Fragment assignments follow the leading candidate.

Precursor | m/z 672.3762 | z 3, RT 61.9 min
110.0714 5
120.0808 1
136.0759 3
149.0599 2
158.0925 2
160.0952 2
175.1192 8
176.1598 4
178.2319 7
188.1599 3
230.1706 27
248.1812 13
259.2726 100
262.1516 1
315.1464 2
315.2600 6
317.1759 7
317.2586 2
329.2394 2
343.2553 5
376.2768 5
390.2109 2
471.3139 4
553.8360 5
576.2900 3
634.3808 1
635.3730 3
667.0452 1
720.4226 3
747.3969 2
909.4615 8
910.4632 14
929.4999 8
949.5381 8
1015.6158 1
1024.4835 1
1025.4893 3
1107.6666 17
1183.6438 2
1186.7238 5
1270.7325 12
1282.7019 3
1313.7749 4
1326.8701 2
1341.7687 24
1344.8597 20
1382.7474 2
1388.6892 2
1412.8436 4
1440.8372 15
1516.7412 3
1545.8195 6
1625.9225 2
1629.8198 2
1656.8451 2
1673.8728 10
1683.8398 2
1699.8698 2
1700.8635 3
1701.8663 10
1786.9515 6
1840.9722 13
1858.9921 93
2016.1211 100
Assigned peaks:
* 175.1192 = y1
* 262.1516 = y2
* 390.2109 = y3
* 576.2900 = y4
* 909.4615 = y7
* 1024.4835 = y8
* 343.2553 = b1
* 471.3139 = b2
* 634.3808 = b3
* 553.8360 = b5^2
* 635.3730 = b6^2
* 720.4226 = b8^2
* 1625.9225 = b9
* 158.0925 = y1-NH3
* 315.2600 = a1
* 136.0759 = Imm-Y
* 230.1706 = cleaved tag
First choice: [+229.1629]-LQYK[+229.1629]DYAVWQSR, 90%
Modified residues: a TMT 6/10/11-plex tag on the N-terminus and a TMT 6/10/11-plex tag on K4
Calculated mass: 2014.1042 Da
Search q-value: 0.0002
From protein: Surfactin synthase subunit 1 (srfAA, P27206)
Residues: 1216-1227
Neutral mass: 2014.107 Da
Residues whose order the peaks leave open: A7-V8

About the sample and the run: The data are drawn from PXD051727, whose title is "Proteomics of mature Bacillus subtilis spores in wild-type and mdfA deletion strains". The sample was sourced from Bacillus subtilis PY79. The digestion used trypsin. Measured on Orbitrap Fusion.